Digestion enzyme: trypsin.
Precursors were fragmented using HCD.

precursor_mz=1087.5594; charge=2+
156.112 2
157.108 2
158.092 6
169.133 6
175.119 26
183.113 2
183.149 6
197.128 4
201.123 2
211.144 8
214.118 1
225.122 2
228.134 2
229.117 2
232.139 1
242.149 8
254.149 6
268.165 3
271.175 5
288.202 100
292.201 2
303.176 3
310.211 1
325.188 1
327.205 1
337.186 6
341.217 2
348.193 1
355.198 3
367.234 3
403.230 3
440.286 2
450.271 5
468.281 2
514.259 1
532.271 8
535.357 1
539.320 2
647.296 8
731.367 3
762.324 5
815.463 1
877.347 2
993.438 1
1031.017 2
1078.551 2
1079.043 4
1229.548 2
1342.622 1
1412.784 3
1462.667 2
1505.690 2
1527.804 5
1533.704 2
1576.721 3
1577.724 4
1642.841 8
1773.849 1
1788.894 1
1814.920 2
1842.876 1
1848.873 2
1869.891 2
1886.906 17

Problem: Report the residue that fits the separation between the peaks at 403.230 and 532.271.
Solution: With a residue mass of 129.043, glutamate (E) matches the gap of 129.041.

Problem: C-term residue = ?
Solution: Arginine, symbol R.

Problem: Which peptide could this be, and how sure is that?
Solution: LPVGTIAYLVNRDDDEDLR 0.99

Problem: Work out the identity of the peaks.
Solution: y1-H2O = 157.11; y1-NH3 = 158.09; int PV-CO = 169.13; y1 = 175.12; a2 = 183.15; int PV = 197.13; int DL-CO = 201.12; b2 = 211.14; int VN = 214.12; int DL = 229.12; int PVG = 254.15; y2-NH3 = 271.18; y2 = 288.20; b3-H2O = 292.20; b3 = 310.21; int IAY = 348.19; int PVGT = 355.20; b4 = 367.23; y3 = 403.23; a5 = 440.29; b5-H2O = 450.27; b5 = 468.28; y4-H2O = 514.26; y4 = 532.27; int PVGTIA = 539.32; y5 = 647.30; y6 = 762.32; b8 = 815.46; y7 = 877.35; y18^2 = 1031.02; p-H2O^2 = 1078.55; p-NH3^2 = 1079.04; y11-NH3 = 1342.62; b13 = 1412.78; y12-NH3 = 1505.69; b14 = 1527.80; y13-NH3 = 1576.72; y13-NH3 M+1 = 1577.72; b15 = 1642.84; b17-NH3 = 1869.89; b17 = 1886.91